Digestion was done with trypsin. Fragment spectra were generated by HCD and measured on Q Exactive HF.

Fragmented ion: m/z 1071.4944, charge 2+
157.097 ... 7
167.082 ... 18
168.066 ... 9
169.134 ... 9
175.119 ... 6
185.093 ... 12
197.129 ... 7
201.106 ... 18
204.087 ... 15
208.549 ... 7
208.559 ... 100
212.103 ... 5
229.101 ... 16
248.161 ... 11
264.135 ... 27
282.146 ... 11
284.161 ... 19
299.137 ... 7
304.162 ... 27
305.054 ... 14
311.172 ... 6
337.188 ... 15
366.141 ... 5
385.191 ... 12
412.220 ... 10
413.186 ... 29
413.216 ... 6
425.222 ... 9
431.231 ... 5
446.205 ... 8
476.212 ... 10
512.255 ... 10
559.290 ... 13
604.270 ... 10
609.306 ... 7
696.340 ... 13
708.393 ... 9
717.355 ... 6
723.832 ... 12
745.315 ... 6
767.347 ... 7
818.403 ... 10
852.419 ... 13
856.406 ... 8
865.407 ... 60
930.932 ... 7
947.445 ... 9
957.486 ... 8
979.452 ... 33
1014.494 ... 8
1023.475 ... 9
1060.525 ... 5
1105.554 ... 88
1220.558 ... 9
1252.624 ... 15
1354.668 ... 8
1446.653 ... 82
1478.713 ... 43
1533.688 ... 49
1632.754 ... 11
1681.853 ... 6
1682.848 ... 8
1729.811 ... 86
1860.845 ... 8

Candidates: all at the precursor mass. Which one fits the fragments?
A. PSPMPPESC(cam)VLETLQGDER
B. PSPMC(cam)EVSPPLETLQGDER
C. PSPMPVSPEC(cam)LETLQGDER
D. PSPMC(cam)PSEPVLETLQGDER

Answer: C, PSPMPVSPEC(cam)LETLQGDER. How many b and y ions does each candidate match? 17 for A, 16 for B, 24 for C and 16 for D.

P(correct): 0.99
Fragment assignments: 157.097 is a2, 167.082 is b2-H2O, 169.134 is int(PV-CO), 175.119 is y1, 185.093 is b2, 197.129 is int(PV), 201.106 is int(PM-CO), 229.101 is int(PM), 264.135 is b3-H2O, 282.146 is b3, 284.161 is int(PVS), 304.162 is y2, 385.191 is a4, 413.186 is b4, 425.222 is int(PMPV), 476.212 is y4, 512.255 is int(PMPVS), 604.270 is y5, 609.306 is b6, 696.340 is b7, 717.355 is y6, 723.832 is y12++, 767.347 is y13++, 818.403 is y7, 856.406 is y15-H2O++, 865.407 is y15++, 930.932 is y16++, 947.445 is y8, 979.452 is y17++, 1060.525 is y9, 1220.558 is y10, 1446.653 is y12, 1533.688 is y13, 1632.754 is y14, 1729.811 is y15, 1860.845 is y16